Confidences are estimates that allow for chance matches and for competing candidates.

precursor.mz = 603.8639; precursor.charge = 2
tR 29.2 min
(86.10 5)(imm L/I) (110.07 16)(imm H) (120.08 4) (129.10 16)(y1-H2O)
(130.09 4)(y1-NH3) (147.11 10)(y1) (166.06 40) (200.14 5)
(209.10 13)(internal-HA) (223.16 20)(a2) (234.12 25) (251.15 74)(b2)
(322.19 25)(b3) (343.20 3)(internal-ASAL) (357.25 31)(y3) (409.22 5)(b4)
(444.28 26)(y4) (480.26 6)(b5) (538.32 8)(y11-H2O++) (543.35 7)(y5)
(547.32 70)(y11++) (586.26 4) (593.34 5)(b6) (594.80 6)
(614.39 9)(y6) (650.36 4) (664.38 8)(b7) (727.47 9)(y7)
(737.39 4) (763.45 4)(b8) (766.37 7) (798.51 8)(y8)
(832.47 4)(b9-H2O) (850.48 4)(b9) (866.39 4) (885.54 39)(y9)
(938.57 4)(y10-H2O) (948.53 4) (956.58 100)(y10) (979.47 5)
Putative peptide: IHASALAVSPLK, near certain
Modified residues: none | Formula: C55H95N15O15 | Monoisotopic mass: 1205.7132 Da | Bonds covered: 10 of 11 | Precursor neutral mass: 1205.713 Da

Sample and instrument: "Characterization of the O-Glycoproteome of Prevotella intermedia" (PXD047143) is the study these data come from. Sample origin: Prevotella intermedia ATCC 25611 = DSM 20706. Recorded for this sample: strain: ATCC 25611. Digested with trypsin. These spectra were measured on Orbitrap Fusion Lumos.